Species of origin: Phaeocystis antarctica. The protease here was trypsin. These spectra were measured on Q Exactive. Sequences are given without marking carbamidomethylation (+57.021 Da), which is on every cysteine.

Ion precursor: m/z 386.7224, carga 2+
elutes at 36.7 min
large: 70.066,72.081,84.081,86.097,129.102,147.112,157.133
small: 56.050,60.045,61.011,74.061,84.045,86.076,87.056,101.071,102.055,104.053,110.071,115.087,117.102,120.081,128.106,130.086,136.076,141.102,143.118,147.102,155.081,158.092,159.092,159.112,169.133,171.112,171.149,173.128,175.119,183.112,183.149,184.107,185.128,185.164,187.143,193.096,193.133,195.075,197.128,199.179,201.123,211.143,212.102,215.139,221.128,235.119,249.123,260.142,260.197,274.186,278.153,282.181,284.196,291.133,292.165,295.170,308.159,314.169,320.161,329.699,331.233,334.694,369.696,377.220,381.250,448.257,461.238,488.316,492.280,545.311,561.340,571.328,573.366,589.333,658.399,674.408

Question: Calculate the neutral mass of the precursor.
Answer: The neutral mass is 771.430 Da, from (m/z − 1.00728) × 2.

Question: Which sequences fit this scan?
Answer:
- NPLAVMK: 99%

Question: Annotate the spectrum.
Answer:
- 86.097: imm. L/I
- 72.081: imm. V
- 70.066: imm. P
- 129.102: y(1)-H2O
- 147.112: y(1)
- 157.133: internal LA-CO
- 84.081: imm. K-NH3
- 448.257: y(4)
- 130.086: y(1)-NH3
- 278.153: y(2)
- 104.053: imm. M
- 329.699: y(6)++
- 87.056: a(1)
- 185.128: internal LA
- 143.118: internal AV-CO
- 377.220: y(3)
- 183.149: internal PL-CO
- 171.112: internal AV
- 561.340: y(5)
- 282.181: internal PLA
- 211.143: internal PL
- 381.250: internal PLAV
- 184.107: a(2)
- 308.159: b(3)-NH3
- 195.075: b(2)-NH3
- 212.102: b(2)
- 284.196: internal LAV
- 260.142: y(2)-H2O
- 658.399: y(6)

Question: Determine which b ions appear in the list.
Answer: b2.

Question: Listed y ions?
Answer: y1, y2, y3, y4, y5 and y6.